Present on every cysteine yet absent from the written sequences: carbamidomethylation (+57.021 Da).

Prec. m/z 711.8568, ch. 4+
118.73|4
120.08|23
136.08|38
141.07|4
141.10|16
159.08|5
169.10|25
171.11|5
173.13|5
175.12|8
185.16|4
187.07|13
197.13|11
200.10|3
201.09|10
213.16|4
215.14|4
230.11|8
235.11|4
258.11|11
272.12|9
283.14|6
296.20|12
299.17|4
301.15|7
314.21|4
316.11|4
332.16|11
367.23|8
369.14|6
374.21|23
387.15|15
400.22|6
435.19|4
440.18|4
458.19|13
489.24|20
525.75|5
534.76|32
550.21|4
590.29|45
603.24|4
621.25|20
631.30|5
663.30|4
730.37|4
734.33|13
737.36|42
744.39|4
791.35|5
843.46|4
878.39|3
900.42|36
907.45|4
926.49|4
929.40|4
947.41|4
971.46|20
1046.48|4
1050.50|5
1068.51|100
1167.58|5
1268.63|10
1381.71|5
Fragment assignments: y1+ at 175.12 | y3+ at 374.21 | y4+ at 489.24 | y5+ at 590.29 | y6+ at 737.36 | y7+ at 900.42 | y8+ at 971.46 | y9+ at 1068.51 | y9++ at 534.76 | y10+ at 1167.58 | y11+ at 1268.63 | y12+ at 1381.71 | b2+ at 187.07 | b3+ at 258.11 | b4+ at 387.15 | b5+ at 458.19 | b6+ at 621.25 | b7+ at 734.33 | b8+ at 791.35 | b9+ at 878.39 | y9-H2O+ at 1050.50 | y9-H2O++ at 525.75 | b4-H2O+ at 369.14 | b5-H2O+ at 440.18 | b6-H2O+ at 603.24 | b10-H2O+ at 947.41 | b11-H2O+ at 1046.48 | a2+ at 159.08 | a3+ at 230.11 | PA-CO internal at 141.10 | PA internal at 169.10 | LG internal at 171.11 | VI-CO internal at 185.16 | VP internal at 197.13 | QA internal at 200.10 | AE internal at 201.09 | VI internal at 213.16 | IT internal at 215.14 | AY internal at 235.11 | AEA internal at 272.12 | VIT-H2O internal at 296.20 | QAV internal at 299.17 | TQA internal at 301.15 | VIT internal at 314.21 | DAE internal at 316.11 | PAY internal at 332.16 | VTQA internal at 400.22 | AEAY internal at 435.19 | immonium F at 120.08 | immonium Y at 136.08
Rank 1: ADAEAYLGSSVTQAVITVPAYFTDAQR
Match probability: 99%
Molecular formula: C126H194N32O43
Bonds covered: 19 of 26
Neutral mass: 2843.398 Da
Residues whose order the peaks leave open: A1-D2, S10-V15, A25-Q26

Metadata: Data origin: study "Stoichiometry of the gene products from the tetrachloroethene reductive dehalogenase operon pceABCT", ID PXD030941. The sample under study is from Dehalobacter restrictus. Digestion was done with trypsin. Tandem mass spectra were obtained on Orbitrap Exploris 480 by means of HCD fragmentation.